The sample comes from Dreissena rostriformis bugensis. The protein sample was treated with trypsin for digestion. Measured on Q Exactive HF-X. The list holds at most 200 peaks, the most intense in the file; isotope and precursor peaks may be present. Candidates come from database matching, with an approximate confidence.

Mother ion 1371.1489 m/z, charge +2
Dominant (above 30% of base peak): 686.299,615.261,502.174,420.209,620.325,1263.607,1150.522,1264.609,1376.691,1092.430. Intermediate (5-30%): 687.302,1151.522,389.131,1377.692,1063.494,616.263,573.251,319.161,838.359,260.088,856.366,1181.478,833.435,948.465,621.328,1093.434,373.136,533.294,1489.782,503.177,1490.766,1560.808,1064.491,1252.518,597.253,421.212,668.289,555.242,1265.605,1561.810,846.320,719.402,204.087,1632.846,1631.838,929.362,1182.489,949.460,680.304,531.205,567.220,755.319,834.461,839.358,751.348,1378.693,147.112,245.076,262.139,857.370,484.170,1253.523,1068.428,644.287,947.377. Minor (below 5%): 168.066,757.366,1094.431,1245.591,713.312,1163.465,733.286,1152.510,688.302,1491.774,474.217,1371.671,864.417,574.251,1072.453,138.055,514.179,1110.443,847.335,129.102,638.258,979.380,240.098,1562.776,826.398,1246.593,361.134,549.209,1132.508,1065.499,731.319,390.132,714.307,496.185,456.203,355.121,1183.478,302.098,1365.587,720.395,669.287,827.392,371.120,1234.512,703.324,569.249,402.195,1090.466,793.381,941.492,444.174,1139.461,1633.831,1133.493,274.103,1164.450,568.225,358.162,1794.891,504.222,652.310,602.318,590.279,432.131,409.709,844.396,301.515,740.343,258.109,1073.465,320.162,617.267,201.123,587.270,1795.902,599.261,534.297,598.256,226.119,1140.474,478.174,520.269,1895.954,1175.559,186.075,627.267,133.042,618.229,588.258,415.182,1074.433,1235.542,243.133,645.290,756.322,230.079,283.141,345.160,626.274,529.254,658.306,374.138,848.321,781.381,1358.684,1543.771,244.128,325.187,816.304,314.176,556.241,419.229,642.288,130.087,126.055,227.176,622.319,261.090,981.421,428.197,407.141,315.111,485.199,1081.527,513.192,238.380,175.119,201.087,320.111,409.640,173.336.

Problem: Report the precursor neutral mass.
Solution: 2740.283 Da, the result of (m/z minus 1.00728) times 2.

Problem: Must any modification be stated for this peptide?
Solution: Yes. Modification list: acetylation on the N-terminus and carbamidomethylation on C8.

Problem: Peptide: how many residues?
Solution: Its length is 26 residues.

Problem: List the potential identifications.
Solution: {"[Acetyl]-ASGDELAC[Carbamidomethyl]TYAALILSDDNVSITGDK": "almost certain, 99%"}

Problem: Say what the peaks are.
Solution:
- 147.112: y1
- 262.139: y2
- 319.161: y3
- 420.209: y4
- 533.294: y5
- 620.325: y6
- 719.402: y7
- 833.435: y8
- 948.465: y9
- 1063.494: y10
- 1150.522: y11
- 1263.607: y12
- 1376.691: y13
- 1489.782: y14
- 1560.808: y15
- 1631.838: y16
- 1794.891: y17
- 1895.954: y18
- 201.087: b2
- 258.109: b3
- 373.136: b4
- 502.174: b5
- 615.261: b6
- 686.299: b7
- 846.320: b8
- 947.377: b9
- 1110.443: b10
- 1181.478: b11
- 1252.518: b12
- 1365.587: b13
- 129.102: y1-H2O
- 130.087: y1-NH3
- 244.128: y2-H2O
- 402.195: y4-H2O
- 602.318: y6-H2O
- 1132.508: y11-H2O
- 1133.493: y11-NH3
- 1245.591: y12-H2O
- 1358.684: y13-H2O
- 1543.771: y15-NH3
- 240.098: b3-H2O
- 355.121: b4-H2O
- 484.170: b5-H2O
- 597.253: b6-H2O
- 668.289: b7-H2O
- 929.362: b9-H2O
- 1092.430: b10-H2O
- 1163.465: b11-H2O
- 1234.512: b12-H2O
- 587.270: a6
- 658.306: a7
- 201.123: LS internal
- 227.176: LI internal
- 230.079: DN internal
- 243.133: EL internal
- 245.076: DE internal
- 260.088: SGD internal
- 274.103: TGD internal
- 302.098: GDE internal
- 345.160: LAC[Carbamidomethyl] internal
- 358.162: DEL internal
- 389.131: SGDE internal
- 415.182: GDEL internal
- 419.229: YAAL internal
- 444.174: DDNV internal
- 496.185: AC[Carbamidomethyl]TY internal
- 133.042: immonium C(cam)
- 261.090: SGD internal isotope
- 320.162: y3 isotope
- 374.138: b4 isotope
- 390.132: SGDE internal isotope
- 421.212: y4 isotope
- 503.177: b5 isotope
- 534.297: y5 isotope
- 598.256: b6-H2O isotope
- 616.263: b6 isotope
- 617.267: b6 2nd isotope
- 621.328: y6 isotope
- 669.287: b7-H2O isotope
- 687.302: b7 isotope
- 688.302: b7 2nd isotope
- 949.460: y9 isotope
- 1064.491: y10 isotope
- 1065.499: y10 2nd isotope
- 1093.434: b10-H2O isotope
- 1094.431: b10-H2O 2nd isotope
- 1151.522: y11 isotope
- 1182.489: b11 isotope
- 1246.593: y12-H2O isotope
- 1253.523: b12 isotope
- 1264.609: y12 isotope
- 1265.605: y12 2nd isotope
- 1377.692: y13 isotope
- 1378.693: y13 2nd isotope
- 1561.810: y15 isotope
- 1632.846: y16 isotope
- 1795.902: y17 isotope

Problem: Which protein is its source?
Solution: Large ribosomal subunit protein P1 (DPMN_183119, A0A9D4DGM2, Dreissena polymorpha), residues 2 to 27.

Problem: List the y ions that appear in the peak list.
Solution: y1, y2, y3, y4, y5, y6, y7, y8, y9, y10, y11, y12, y13, y14, y15, y16, y17 and y18.